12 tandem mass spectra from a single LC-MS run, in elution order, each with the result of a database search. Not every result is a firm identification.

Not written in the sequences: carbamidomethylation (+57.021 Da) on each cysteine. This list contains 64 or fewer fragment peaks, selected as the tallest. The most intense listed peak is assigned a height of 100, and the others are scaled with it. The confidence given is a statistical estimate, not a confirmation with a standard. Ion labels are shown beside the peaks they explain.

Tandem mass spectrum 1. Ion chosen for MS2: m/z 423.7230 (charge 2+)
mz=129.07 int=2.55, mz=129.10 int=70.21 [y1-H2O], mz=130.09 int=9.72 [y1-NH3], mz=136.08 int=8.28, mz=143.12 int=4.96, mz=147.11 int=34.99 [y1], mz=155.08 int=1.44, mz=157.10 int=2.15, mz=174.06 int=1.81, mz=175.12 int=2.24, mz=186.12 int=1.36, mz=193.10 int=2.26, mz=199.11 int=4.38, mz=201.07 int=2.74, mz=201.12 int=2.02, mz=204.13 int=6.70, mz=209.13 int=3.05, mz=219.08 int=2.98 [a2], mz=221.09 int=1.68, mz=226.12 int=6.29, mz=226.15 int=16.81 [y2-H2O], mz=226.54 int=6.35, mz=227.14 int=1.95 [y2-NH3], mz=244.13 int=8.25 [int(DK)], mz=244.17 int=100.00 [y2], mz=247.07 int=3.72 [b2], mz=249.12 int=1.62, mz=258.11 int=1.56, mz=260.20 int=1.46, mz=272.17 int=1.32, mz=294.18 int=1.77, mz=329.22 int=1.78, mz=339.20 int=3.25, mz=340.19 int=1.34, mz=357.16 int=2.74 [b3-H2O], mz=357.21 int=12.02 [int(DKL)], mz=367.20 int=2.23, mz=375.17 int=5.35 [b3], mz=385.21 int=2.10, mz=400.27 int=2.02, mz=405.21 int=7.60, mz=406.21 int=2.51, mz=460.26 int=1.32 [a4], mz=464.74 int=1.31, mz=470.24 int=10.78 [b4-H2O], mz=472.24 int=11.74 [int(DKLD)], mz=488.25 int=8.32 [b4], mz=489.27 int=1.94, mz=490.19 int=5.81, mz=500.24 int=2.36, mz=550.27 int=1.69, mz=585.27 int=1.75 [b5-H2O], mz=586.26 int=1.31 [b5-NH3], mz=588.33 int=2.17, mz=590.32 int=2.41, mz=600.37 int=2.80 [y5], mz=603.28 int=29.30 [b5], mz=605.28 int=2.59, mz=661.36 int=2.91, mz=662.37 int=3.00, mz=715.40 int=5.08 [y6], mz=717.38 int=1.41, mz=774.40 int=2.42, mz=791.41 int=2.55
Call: MDKLDPK - almost certain, 99%
Molecular formula: C36H63N9O12S; Error: -0.3 ppm; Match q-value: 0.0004; Stretches of unproven order: none

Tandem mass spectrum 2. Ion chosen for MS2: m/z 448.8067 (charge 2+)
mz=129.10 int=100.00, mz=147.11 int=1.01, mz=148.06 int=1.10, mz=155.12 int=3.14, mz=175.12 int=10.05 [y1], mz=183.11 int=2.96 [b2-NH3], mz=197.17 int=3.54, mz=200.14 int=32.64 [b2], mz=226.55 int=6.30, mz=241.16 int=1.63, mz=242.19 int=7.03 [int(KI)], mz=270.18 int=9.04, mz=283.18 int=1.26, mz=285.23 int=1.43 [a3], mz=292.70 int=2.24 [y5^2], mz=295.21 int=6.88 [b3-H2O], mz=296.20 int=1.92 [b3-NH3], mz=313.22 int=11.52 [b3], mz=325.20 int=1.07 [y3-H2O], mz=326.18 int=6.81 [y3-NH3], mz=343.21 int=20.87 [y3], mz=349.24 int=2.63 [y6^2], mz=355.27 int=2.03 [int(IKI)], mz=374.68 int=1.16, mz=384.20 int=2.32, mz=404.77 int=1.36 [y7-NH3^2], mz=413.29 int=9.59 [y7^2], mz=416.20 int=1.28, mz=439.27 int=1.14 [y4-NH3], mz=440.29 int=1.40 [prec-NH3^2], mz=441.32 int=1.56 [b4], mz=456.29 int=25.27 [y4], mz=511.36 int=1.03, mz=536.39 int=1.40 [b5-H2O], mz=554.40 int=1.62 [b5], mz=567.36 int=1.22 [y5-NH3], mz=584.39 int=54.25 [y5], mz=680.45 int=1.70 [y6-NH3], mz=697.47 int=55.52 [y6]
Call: AKIKIPAR - almost certain, 99%
Molecular formula: C41H77N13O9; Error: +2.4 ppm; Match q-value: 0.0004; Stretches of unproven order: P6-A7

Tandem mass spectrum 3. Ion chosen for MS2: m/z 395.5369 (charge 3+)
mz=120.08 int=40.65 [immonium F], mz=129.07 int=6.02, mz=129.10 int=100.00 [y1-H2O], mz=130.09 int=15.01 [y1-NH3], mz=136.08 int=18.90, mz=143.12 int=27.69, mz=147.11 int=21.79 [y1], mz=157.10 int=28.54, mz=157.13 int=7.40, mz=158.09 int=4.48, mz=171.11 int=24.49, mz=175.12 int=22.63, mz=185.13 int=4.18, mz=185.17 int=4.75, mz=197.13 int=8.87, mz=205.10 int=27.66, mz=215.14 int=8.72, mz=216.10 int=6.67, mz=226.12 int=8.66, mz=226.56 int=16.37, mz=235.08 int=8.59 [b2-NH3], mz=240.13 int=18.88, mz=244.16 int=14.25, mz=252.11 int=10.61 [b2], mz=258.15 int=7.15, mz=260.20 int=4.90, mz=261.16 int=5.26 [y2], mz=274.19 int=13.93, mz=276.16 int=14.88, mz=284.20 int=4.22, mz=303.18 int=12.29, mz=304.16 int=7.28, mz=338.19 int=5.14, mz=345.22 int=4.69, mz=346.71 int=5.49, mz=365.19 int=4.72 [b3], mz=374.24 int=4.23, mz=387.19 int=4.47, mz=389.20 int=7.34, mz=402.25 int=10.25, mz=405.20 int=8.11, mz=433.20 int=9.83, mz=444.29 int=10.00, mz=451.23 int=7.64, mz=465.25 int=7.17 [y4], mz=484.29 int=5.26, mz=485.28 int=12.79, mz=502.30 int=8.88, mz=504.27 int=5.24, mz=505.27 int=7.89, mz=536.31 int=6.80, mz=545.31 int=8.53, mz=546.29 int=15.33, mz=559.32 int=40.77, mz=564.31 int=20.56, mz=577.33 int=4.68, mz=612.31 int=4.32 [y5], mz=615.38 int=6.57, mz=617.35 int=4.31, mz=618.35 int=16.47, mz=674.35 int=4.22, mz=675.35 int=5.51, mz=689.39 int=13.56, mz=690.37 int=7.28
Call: NHIAHFGFNK - highly likely, 90%
Molecular formula: C55H77N17O13; Error: +0.2 ppm; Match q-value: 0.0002; Stretches of unproven order: N1-H2, A4-H5, G7-F8

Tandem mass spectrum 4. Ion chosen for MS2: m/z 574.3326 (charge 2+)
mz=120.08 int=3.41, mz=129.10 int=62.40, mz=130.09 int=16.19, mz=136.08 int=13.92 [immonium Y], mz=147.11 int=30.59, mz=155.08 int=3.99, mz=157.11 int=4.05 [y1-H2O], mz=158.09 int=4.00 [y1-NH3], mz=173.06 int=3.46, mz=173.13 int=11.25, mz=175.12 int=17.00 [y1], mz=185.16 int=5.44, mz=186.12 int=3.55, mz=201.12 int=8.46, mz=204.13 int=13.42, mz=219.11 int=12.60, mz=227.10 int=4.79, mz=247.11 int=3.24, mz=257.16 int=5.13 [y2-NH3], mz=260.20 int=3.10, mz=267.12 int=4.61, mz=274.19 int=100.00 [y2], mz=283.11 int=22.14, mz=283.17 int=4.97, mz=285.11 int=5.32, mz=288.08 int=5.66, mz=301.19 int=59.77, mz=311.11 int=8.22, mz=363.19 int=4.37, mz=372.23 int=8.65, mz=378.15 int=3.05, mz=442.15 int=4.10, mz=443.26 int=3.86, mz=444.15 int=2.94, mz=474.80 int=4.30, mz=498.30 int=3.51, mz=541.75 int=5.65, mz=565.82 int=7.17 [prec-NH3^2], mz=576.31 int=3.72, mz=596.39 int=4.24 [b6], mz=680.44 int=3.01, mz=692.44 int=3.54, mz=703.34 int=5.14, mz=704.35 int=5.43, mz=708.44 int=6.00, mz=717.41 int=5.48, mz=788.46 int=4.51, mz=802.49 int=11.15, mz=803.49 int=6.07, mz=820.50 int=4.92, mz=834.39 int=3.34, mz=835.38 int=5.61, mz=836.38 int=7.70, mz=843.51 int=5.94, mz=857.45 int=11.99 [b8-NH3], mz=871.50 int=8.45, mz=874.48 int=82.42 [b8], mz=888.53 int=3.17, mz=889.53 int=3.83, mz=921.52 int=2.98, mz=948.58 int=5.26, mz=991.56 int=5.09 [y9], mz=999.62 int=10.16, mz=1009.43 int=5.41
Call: RGVVIAYDVR - highly likely, 90%
Molecular formula: C51H86N16O14; Error: -0.3 ppm; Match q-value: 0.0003; Stretches of unproven order: G2-A6, Y7-D8
Probably co-isolated: M[+15.9949]YMEMAAPGK/2 at m/z 572.74, with y1 147.11, y2 204.13, y3 301.19, b2 311.11, y4 372.23, b3 442.15, y5 443.26, y7 703.34, y8 834.39

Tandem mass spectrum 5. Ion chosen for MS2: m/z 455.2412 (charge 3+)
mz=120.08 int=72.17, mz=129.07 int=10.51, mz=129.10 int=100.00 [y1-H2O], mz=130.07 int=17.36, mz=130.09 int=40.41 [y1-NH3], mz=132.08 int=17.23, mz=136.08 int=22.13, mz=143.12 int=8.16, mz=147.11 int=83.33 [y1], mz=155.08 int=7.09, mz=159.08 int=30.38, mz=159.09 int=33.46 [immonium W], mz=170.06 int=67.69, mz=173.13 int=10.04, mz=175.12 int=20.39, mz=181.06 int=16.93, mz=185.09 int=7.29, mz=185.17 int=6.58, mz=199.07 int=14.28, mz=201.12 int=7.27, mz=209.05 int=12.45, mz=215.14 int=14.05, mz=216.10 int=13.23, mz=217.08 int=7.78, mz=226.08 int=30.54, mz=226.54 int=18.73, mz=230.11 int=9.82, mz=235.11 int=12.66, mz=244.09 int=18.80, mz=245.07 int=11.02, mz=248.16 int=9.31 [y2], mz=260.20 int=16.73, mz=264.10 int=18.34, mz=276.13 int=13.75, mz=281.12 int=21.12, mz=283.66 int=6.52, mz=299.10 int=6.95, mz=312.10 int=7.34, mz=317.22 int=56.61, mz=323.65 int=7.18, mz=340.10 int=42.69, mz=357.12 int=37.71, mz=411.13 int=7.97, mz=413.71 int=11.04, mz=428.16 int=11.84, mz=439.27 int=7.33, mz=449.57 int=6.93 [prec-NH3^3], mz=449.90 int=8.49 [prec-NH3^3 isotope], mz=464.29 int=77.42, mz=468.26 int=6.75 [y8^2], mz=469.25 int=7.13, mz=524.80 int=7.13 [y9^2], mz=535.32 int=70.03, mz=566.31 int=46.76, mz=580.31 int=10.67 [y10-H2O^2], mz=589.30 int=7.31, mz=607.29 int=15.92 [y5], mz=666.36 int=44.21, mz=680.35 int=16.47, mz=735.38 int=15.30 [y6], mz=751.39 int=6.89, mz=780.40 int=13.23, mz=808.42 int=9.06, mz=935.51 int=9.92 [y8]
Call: WELSLKEETTK - almost certain, 99%
Molecular formula: C61H98N14O21; Error: -1.0 ppm; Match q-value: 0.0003; Stretches of unproven order: W1-E2, S4-L5, E7-T9

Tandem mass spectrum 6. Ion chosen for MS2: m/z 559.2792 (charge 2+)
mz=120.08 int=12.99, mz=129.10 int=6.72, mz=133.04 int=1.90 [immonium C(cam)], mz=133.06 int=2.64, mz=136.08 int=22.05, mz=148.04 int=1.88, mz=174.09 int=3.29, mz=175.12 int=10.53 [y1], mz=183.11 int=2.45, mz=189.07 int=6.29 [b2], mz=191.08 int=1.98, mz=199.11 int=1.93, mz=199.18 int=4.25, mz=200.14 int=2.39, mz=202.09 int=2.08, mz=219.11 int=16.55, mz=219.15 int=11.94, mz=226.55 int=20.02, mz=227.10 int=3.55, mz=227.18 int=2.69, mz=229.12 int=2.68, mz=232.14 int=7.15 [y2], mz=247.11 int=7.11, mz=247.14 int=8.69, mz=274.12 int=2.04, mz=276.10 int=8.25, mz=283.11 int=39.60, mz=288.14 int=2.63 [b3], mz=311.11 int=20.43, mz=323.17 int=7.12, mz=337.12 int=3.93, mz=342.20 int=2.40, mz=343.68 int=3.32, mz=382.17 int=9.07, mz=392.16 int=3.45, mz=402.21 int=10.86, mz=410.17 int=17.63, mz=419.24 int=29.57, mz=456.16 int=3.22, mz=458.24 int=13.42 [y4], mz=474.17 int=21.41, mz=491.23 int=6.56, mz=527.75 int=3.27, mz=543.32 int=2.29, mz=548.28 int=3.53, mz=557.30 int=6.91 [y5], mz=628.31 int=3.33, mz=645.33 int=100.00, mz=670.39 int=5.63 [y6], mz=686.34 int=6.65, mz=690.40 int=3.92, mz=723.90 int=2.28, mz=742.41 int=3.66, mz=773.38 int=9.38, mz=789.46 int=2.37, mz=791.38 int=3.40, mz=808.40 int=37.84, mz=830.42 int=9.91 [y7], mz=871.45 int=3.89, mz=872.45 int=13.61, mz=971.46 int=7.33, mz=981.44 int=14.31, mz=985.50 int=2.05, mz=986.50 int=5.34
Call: MGVCLVPEGR - highly likely, 90%
Molecular formula: C46H80N14O14S2; Error: +1.7 ppm; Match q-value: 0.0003; Stretches of unproven order: M1-G2, P7-E8
Probably co-isolated: M[+15.9949]YYPEPFR/2 at m/z 559.75, with b2 311.11, y3 419.24, b3 474.17, y4 548.28, y5 645.33, y6 808.40, y7 971.46

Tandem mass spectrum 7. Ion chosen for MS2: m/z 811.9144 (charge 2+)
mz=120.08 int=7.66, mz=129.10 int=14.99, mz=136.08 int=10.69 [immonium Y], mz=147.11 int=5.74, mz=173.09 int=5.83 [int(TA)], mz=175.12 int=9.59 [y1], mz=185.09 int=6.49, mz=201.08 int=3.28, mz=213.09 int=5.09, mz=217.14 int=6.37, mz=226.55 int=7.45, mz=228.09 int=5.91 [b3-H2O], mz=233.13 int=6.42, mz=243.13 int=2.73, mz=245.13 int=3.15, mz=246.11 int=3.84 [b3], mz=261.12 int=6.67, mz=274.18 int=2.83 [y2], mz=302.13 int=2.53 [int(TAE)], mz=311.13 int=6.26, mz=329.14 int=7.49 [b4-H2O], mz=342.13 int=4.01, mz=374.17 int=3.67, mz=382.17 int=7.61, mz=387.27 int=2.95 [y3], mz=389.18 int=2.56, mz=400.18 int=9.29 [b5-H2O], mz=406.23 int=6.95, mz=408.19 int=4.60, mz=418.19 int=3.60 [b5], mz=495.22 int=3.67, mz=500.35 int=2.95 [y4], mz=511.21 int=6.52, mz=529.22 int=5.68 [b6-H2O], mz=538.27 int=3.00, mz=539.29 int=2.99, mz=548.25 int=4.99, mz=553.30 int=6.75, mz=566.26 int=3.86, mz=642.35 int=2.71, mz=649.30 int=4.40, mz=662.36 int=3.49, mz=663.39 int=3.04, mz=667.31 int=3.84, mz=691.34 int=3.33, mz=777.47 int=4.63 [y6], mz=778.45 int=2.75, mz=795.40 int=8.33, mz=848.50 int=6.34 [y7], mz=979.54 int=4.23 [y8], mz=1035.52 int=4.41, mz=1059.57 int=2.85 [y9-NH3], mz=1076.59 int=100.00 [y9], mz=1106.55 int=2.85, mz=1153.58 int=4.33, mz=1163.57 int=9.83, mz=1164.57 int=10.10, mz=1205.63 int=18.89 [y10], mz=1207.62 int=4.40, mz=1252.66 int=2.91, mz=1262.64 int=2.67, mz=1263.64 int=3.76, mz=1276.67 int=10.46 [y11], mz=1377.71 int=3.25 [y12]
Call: SGTTAEPMANYLIVR - almost certain, 99%
Molecular formula: C70H115N19O23S; Error: +0.5 ppm; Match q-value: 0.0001; Stretches of unproven order: S1-T3, N10-Y11

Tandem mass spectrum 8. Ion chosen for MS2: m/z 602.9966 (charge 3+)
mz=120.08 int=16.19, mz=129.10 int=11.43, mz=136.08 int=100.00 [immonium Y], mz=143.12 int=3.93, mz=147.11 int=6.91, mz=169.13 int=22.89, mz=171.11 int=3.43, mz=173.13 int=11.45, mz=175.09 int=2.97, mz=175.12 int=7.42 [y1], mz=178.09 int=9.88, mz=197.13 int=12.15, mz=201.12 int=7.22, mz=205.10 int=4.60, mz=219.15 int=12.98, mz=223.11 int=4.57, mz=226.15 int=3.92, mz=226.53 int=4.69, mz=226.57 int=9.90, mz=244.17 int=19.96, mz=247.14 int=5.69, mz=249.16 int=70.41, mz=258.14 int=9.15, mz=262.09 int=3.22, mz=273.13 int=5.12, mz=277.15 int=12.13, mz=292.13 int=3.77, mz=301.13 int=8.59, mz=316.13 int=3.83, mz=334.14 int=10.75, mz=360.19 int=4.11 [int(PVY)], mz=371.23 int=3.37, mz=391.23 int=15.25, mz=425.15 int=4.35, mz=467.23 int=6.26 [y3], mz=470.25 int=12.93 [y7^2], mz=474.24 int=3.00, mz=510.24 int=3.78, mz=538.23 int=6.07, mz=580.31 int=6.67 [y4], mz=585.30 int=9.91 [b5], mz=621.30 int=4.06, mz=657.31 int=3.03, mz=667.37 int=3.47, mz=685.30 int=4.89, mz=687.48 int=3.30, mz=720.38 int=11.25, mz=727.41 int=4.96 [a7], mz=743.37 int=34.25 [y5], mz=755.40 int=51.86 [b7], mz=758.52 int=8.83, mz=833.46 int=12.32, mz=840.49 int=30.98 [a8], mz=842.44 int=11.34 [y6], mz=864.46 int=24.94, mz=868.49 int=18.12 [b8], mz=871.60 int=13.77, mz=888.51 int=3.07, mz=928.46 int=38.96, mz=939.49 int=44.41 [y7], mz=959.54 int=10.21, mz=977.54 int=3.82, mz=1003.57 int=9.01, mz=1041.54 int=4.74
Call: RIGEELGIPVYLYER - almost certain, 99%
Molecular formula: C83H131N21O24; Error: +0.2 ppm; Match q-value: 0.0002; Stretches of unproven order: R1-E5, L6-G7, Y13-E14
Probably co-isolated: YLGGM[+15.9949]YIFPK/2 at m/z 602.81, with y1 147.11, y2 244.17, b2 277.15, y3 391.23, b5 538.23, y8 928.46, y9 1041.54

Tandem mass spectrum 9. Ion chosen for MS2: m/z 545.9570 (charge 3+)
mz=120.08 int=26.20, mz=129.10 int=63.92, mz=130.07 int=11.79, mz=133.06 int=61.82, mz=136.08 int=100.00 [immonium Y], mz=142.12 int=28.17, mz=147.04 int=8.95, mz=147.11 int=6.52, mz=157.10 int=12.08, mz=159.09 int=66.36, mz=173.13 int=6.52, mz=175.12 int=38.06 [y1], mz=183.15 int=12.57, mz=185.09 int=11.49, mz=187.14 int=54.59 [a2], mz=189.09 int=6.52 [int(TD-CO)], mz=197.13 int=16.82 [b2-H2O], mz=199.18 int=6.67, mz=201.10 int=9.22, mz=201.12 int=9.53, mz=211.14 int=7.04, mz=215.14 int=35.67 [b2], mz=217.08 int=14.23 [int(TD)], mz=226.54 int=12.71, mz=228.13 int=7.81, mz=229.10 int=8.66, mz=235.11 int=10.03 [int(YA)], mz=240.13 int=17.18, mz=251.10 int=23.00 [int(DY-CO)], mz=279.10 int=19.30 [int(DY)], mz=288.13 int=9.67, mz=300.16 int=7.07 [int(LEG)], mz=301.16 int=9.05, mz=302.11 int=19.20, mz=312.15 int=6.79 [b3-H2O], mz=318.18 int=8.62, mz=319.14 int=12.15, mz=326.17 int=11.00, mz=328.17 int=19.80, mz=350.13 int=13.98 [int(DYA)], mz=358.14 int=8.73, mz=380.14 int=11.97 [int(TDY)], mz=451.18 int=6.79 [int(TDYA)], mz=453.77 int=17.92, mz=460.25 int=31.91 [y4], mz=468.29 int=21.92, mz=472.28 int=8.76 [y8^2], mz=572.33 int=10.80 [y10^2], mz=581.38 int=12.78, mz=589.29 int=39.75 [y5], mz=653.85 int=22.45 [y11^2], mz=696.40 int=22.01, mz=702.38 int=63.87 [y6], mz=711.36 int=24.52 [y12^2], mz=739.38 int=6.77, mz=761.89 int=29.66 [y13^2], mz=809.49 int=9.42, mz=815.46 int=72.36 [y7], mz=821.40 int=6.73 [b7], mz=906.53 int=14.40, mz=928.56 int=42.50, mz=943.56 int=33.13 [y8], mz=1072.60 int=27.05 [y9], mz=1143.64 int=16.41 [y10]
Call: ITDYAEKLLEGLDR - almost certain, 99%
Molecular formula: C72H118N18O25; Error: -1.5 ppm; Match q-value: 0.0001; Stretches of unproven order: G11-D13

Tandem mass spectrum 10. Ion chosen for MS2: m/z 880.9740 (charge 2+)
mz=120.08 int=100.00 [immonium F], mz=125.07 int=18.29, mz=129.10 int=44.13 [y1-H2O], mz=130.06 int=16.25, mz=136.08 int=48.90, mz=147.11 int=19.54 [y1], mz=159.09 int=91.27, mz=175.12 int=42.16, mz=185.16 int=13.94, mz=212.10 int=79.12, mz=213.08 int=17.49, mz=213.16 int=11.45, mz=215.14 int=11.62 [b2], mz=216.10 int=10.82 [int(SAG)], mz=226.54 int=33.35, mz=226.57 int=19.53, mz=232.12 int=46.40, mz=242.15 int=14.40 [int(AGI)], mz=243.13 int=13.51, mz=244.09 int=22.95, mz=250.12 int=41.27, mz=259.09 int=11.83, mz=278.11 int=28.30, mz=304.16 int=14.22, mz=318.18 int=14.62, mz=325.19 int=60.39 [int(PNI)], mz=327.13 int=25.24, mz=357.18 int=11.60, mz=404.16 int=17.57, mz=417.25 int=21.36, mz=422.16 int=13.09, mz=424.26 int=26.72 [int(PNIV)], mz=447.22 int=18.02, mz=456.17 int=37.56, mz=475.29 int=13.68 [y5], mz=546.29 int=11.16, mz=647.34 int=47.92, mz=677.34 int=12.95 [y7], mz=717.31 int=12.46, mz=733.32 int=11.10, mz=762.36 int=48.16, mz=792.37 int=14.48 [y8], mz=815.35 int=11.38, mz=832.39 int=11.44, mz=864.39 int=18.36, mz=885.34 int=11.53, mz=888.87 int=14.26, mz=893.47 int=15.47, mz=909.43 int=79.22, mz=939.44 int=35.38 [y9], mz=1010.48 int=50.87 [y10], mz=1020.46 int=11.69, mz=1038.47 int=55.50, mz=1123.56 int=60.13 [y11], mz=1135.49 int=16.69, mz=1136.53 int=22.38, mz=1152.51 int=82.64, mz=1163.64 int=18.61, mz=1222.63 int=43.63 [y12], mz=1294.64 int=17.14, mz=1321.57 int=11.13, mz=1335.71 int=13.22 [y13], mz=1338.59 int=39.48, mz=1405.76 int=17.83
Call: LTPNIVLAFDSDSAGIK - almost certain, 99%
Molecular formula: C79H129N19O26; Error: -1.2 ppm; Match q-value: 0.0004; Stretches of unproven order: L1-T2, P3-N4, S11-D12, S13-I16

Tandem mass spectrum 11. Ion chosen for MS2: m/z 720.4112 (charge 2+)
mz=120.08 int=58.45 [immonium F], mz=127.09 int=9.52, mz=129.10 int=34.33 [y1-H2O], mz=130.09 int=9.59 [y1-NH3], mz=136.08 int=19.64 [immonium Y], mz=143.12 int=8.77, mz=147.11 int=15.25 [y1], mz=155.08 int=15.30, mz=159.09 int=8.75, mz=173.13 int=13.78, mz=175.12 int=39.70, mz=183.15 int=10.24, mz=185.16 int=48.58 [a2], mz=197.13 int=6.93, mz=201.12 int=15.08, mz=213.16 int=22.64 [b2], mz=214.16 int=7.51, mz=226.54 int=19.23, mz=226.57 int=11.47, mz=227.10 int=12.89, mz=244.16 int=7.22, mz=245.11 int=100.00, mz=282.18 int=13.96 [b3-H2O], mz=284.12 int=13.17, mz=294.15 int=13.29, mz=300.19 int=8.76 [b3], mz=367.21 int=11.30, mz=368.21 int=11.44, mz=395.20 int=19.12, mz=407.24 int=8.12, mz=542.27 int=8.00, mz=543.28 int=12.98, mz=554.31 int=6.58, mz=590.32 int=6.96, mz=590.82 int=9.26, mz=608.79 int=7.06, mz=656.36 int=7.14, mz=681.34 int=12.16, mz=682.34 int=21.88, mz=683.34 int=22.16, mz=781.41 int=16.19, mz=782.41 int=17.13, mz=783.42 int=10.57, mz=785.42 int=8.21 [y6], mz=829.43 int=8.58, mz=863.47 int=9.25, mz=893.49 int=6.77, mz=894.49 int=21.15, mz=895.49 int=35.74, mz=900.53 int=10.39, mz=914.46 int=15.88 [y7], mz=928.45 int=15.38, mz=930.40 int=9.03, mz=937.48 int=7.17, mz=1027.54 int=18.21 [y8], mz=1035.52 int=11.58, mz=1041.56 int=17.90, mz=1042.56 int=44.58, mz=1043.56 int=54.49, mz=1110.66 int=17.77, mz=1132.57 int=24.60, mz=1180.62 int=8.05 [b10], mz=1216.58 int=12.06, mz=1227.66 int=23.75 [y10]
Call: LVSLLENTFYIK - almost certain, 99%
Molecular formula: C69H110N14O19; Error: +0.5 ppm; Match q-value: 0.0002; Stretches of unproven order: L1-V2, N7-Y10

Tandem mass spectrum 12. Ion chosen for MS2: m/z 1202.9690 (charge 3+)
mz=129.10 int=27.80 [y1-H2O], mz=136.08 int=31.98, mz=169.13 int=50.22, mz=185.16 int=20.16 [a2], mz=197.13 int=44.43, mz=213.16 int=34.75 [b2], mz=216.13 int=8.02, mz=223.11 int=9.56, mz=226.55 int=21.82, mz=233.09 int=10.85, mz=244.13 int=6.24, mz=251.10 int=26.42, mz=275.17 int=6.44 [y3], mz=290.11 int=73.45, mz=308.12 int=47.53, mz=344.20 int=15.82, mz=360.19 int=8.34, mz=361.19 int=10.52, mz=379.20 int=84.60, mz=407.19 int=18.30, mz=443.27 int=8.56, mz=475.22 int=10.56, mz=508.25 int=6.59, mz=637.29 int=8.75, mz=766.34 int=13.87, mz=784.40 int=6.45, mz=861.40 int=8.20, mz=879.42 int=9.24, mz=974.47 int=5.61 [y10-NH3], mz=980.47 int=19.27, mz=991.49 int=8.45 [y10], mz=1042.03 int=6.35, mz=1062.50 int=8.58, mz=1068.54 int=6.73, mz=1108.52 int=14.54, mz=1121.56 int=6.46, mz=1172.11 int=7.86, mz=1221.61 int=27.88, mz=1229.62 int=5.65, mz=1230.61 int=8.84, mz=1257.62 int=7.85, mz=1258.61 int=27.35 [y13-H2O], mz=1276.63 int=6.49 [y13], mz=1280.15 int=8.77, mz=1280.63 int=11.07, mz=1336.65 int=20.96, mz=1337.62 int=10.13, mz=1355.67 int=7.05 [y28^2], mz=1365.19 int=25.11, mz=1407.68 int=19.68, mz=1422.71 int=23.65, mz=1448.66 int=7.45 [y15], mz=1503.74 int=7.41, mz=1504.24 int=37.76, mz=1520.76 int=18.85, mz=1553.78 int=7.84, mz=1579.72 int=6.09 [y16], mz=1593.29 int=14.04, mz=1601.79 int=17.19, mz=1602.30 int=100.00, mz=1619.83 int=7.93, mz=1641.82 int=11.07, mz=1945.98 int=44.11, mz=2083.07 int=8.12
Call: VILPVFVEGGLLALGDLHALMGDGEVCGTGIEVAGK - about even, 60%
Probably co-isolated: YSGVPVYNGLTDLFHPTQVLADLQTIEEEFGR/3 at m/z 1203.60, with b2 251.10, b3 308.12, b4 407.19, y4 508.25, y5 637.29, y6 766.34, y7 879.42, y8 980.47, y9 1108.52, y10 1221.61, y12 1407.68, y13 1520.76, y14 1619.83, y17 1945.98

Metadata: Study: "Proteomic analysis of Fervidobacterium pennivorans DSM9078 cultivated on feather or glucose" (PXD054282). Organism(s): Fervidobacterium pennivorans DSM 9078. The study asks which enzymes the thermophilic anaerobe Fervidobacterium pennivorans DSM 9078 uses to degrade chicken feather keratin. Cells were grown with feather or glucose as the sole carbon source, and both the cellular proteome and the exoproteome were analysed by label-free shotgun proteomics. The enzyme used for digestion was trypsin. Tandem mass spectra were obtained on Orbitrap Exploris 480.